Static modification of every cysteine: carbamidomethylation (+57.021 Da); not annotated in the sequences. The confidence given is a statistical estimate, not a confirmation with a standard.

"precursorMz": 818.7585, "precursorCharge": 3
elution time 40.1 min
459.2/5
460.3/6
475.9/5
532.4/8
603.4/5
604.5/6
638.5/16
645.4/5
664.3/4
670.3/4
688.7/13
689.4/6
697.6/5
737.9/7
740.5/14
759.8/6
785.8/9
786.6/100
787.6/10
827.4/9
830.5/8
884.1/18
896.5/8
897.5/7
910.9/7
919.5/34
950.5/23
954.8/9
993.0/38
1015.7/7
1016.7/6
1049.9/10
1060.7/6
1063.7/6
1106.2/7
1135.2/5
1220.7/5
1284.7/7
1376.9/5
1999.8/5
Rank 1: ENILM[Oxidation]ALNYTPDIPIGGGGVTHR
Conf.: almost certain
Modifications: oxidation on M5 | Explained intensity: 46% | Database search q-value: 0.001 | Observed mass: 2453.254 Da | Residues whose order the peaks leave open: E1-N2, N8-Y9, P11-D12, P14-I15, G16-R23
Peak annotations:
ion	m/z
y10^2	475.9
y11^2	532.4
y13^2	638.5
b6-H2O	670.3
y14^2	689.4
y21^3	737.9
y8	740.5
y16^2	827.4
y17^2	884.1
y18^2	919.5
y10	950.5
y19^2	993.0
y20^2	1049.9
b9-H2O	1060.7
y11	1063.7
y21^2	1106.2
y14	1376.9

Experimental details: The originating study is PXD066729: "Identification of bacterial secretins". Sample conditions: organism: Myxococcus xanthus; strain: DK1622; material: cell envelope. The enzyme used for digestion was trypsin. These are CID spectra acquired on LTQ Orbitrap Elite. Expect fragment mass errors of up to 0.5 m/z.